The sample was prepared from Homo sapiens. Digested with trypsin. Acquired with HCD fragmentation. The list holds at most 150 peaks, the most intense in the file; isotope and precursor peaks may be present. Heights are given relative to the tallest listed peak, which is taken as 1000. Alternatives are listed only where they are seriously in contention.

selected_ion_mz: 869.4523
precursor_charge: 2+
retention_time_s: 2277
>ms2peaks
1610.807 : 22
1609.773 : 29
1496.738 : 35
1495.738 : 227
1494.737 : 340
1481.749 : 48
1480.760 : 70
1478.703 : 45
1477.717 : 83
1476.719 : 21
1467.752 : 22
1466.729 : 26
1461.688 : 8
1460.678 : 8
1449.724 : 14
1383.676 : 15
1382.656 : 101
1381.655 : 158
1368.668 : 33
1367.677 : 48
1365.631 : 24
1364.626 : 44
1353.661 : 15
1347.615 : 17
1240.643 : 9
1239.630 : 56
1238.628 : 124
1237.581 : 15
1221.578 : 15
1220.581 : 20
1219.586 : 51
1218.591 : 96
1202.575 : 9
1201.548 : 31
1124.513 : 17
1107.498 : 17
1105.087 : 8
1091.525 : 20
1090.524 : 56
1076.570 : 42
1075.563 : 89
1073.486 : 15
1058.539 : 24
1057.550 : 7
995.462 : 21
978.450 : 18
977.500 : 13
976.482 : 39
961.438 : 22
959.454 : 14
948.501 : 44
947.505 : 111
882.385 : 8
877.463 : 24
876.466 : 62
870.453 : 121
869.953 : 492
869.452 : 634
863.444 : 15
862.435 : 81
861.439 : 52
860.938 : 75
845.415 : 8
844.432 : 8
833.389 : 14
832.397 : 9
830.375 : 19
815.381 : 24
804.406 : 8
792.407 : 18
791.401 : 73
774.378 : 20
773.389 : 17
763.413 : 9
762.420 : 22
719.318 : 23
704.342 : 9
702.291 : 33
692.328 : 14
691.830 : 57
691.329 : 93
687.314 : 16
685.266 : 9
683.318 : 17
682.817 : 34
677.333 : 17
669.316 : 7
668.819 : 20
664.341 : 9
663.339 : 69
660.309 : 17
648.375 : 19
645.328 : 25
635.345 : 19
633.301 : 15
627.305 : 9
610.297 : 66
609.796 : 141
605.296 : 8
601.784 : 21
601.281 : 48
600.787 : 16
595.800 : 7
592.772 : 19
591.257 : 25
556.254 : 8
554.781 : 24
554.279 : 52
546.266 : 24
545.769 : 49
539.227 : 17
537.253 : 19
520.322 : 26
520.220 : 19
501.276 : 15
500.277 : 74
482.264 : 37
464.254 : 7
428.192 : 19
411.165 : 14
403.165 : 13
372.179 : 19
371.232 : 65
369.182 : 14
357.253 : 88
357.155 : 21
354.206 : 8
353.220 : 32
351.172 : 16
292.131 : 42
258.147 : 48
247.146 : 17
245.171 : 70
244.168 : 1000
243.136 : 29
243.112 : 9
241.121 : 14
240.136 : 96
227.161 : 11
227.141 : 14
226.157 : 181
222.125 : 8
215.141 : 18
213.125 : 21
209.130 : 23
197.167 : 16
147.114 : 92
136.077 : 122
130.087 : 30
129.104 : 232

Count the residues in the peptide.
14 amino acid residues.

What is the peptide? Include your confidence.
- KELEYQANNQYIPK: 99%

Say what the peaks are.
y1-H2O: 129.104
y1-NH3: 130.087
imm. Y: 136.077
y1: 147.114
internal EL-CO: 215.141
y2-H2O: 226.157
y2-NH3: 227.141
y2-H2O 13C: 227.161
b2-H2O: 240.136
b2-NH3: 241.121
internal NQ: 243.112
internal EL: 243.136
y2: 244.168
y2 13C: 245.171
b2: 258.147
internal YQ: 292.131
b3-H2O: 353.220
b3-NH3: 354.206
internal NNQ: 357.155
y3: 357.253
b3: 371.232
internal ELE: 372.179
internal QANN: 428.192
b4-H2O: 482.264
b4: 500.277
b4 13C: 501.276
internal NNQY: 520.220
y4: 520.322
b9-NH3^2+: 537.253
b9^2+: 545.769
b9^2+ 13C: 546.266
b10-H2O^2+: 600.787
b10-NH3^2+: 601.281
b10-NH3^2+ 13C: 601.784
b10^2+: 609.796
b10^2+ 13C: 610.297
a5: 635.345
b5-H2O: 645.328
y5: 648.375
b5: 663.339
b5 13C: 664.341
b11-NH3^2+: 682.817
b11-NH3^2+ 13C: 683.318
b11^2+: 691.329
b11^2+ 13C: 691.830
b11^2+ 13C2: 692.328
y6: 762.420
b6-H2O: 773.389
b6-NH3: 774.378
b6: 791.401
b6 13C: 792.407
b7-H2O: 844.432
b7-NH3: 845.415
parent-NH3^2+: 860.938
parent-NH3^2+ 13C: 861.439
b7: 862.435
b7 13C: 863.444
parent^2+: 869.452
parent^2+ 13C: 869.953
parent^2+ 13C2: 870.453
y7: 876.466
y7 13C: 877.463
y8: 947.505
y8 13C: 948.501
b8-NH3: 959.454
b8: 976.482
y9-NH3: 1058.539
y9: 1075.563
y9 13C: 1076.570
b9: 1090.524
b9 13C: 1091.525
b10: 1218.591
b10 13C: 1219.586
b10 13C2: 1220.581
b10 13C3: 1221.578
y10: 1238.628
y10 13C: 1239.630
y10 13C2: 1240.643
a11: 1353.661
b11-NH3: 1364.626
b11-NH3 13C: 1365.631
y11: 1367.677
b11: 1381.655
b11 13C: 1382.656
b12-H2O: 1476.719
b12-NH3: 1477.717
y12: 1480.760
b12: 1494.737
b12 13C: 1495.738
b12 13C2: 1496.738

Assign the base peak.
m/z 244.168 corresponds to y2, i.e. the last 2 residues (PK), charge 1+.

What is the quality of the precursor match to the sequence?
Calculated m/z: 869.4440; error: +9.6 ppm.

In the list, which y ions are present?
y1, y2, y3, y4, y5, y6, y7, y8, y9, y10, y11 and y12.